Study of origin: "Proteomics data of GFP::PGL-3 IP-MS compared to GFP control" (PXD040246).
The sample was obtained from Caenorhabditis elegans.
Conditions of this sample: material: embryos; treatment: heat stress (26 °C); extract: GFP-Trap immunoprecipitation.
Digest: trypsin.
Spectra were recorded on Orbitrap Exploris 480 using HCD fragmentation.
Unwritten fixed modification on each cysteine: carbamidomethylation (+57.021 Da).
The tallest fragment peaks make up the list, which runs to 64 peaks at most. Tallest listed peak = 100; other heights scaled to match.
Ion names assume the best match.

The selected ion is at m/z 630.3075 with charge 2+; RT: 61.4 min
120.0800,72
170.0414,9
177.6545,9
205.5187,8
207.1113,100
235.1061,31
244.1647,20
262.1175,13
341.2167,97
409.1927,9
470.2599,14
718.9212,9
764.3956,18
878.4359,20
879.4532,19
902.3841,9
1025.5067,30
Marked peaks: y2+ +PK (244.1647); y3+ +P (341.2167); y4+ +E (470.2599); y6+ +FF (764.3956); y7+ +N (878.4359); y8+ +F (1025.5067); b2+ +SF (235.1061); a2+ (207.1113); int FN (262.1175); F immonium (120.0800)
First choice: SFFNFFEPPK
Match confidence: 99%
Mods: none
Theoretical neutral mass: 1258.6023 Da
Precursor mass error: -1.4 ppm
Matched intensity: 85%
Bonds covered: 6 of 9
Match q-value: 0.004
Taxon: Caenorhabditis elegans
Peptide ends: one end was not made by the enzyme